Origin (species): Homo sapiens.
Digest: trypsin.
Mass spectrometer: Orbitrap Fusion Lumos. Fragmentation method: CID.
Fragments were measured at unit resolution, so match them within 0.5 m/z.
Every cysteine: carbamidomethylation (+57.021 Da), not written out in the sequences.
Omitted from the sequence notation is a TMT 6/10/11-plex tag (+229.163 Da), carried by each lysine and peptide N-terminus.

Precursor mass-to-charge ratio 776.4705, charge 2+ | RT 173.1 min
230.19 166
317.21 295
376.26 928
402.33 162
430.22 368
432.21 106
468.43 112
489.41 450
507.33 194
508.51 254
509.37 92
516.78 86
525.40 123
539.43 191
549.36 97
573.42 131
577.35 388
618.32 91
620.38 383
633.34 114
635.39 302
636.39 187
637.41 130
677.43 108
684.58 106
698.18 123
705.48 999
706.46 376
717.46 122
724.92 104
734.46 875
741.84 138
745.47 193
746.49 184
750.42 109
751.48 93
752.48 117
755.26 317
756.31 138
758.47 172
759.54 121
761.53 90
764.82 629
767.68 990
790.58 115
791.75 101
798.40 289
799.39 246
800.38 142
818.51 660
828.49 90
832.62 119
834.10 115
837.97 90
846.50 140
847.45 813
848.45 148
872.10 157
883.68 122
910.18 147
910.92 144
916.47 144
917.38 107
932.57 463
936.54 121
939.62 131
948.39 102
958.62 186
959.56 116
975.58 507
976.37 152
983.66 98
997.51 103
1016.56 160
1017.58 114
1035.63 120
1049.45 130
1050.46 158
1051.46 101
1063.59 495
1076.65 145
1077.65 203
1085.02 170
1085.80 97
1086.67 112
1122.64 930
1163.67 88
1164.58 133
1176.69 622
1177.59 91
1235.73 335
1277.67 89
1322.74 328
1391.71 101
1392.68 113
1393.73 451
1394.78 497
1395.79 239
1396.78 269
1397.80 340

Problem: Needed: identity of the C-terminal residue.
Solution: K, lysine.

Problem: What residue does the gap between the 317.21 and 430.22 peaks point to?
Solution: Delta = 113.01; match: leucine or isoleucine (L/I) (residue mass 113.08).

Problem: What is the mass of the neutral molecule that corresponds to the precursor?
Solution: M = (m/z − 1.00728) × 2 = 1550.926 Da.

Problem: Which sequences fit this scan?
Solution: SIFQINMIK
Estimated confidence: 99%

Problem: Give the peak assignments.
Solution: 317.21 (b1); 376.26 (y1); 402.33 (a2); 430.22 (b2); 489.41 (y2); 549.36 (a3); 577.35 (b3); 618.32 (y8++); 620.38 (y3); 677.43 (a4); 705.48 (b4); 706.46 (b4 M+1); 717.46 (y4-NH3); 734.46 (y4); 767.68 (precursor-H2O++); 818.51 (b5); 847.45 (y5); 848.45 (y5 M+1); 932.57 (b6); 975.58 (y6); 1035.63 (a7); 1063.59 (b7); 1122.64 (y7); 1176.69 (b8); 1177.59 (b8 M+1); 1235.73 (y8)